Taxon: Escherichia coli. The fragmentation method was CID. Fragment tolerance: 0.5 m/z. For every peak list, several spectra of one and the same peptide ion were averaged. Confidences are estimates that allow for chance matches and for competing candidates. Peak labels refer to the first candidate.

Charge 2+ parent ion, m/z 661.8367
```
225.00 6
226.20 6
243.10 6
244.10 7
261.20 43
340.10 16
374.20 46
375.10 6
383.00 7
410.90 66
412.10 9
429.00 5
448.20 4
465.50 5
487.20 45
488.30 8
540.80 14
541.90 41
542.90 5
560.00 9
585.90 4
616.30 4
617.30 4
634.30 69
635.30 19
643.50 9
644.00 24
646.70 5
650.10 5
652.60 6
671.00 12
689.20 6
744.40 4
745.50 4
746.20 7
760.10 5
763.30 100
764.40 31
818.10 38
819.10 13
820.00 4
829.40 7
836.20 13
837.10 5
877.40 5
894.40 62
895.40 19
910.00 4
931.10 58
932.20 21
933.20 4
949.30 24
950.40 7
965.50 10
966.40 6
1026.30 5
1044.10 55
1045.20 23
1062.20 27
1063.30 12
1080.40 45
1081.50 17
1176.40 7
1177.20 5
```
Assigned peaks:
261.20  y2
374.20  y3
487.20  y4
634.30  y5
763.30  y6
894.40  y7
965.50  y8
1080.40  y9
540.80  y9(2+)
429.00  b4
560.00  b5
689.20  b6
836.20  b7
949.30  b8
1176.40  b10
244.10  y2-17
616.30  y5-18
617.30  y5-17
746.20  y6-17
877.40  y7-17
225.00  b2-18
340.10  b3-18
375.10  y3 iso1
488.30  y4 iso1
635.30  y5 iso1
764.40  y6 iso1
837.10  b7 iso1
895.40  y7 iso1
950.40  b8 iso1
966.40  y8 iso1
1081.50  y9 iso1
Candidate: EIDAMEFLINK (99%)
Modifications: none
Molecular formula: C59H95N13O19S
Theoretical neutral mass: 1321.6588 Da
Share of listed intensity explained: 57%
Bonds covered: 9 of 10
Protein match: Transcription termination factor Rho (rho, P0AG30)
Position in protein: 392-402
Residues whose order the peaks leave open: E1-I2